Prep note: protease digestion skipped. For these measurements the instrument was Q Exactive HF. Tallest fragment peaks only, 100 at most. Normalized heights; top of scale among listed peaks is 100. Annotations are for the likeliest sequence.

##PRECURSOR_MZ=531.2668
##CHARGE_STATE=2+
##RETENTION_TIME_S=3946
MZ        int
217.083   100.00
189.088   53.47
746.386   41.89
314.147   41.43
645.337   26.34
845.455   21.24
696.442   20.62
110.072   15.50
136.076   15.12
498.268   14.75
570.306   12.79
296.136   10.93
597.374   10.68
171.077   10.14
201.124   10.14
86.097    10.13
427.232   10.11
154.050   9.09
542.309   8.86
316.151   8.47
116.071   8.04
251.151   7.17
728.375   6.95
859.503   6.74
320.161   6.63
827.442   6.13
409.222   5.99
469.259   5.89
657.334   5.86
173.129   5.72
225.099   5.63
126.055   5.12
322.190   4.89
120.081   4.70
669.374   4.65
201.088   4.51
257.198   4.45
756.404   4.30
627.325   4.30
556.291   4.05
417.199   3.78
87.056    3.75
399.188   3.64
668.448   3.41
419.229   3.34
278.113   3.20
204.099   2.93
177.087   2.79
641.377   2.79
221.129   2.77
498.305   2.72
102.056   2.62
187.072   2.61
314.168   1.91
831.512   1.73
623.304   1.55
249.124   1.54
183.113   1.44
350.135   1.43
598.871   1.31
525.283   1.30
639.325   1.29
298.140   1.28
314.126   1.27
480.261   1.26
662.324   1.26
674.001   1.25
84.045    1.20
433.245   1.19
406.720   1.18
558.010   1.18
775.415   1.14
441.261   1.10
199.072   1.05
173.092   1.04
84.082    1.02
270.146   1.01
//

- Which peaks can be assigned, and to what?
  - y2, 177.087
- y3, 314.147
- y4, 427.232
- y5, 498.268
- y6, 645.337
- y7, 746.386
- y8, 845.455
- b2, 217.083
- b3, 316.151
- b4, 417.199
- y3-H2O, 296.136
- y4-H2O, 409.222
- y5-H2O, 480.261
- y6-H2O, 627.325
- y6-H2O++, 314.168
- y7-H2O, 728.375
- y8-H2O, 827.442
- b2-H2O, 199.072
- b3-H2O, 298.140
- b4-H2O, 399.188
- a2, 189.088
- internal VT-CO, 173.129
- internal VT-H2O, 183.113
- internal VT, 201.124
- internal TF-CO, 221.129
- internal HS, 225.099
- internal TF, 249.124
- internal LH, 251.151
- internal TFA, 320.161
- internal ALH, 322.190
- internal VTFA, 419.229
- internal TFAL, 433.245
- internal FALH, 469.259
- imm(E-H2O), 84.045
- imm(L/I), 86.097
- imm(E), 102.056
- imm(H), 110.072
- imm(F), 120.081

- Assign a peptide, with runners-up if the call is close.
  SEVTFALHSA, 99%

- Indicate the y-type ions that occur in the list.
  y2, y3, y4, y5, y6, y7 and y8.

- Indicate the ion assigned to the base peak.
  At m/z 217.083: b2, corresponding to the first 2 residues (SE), charge 1+.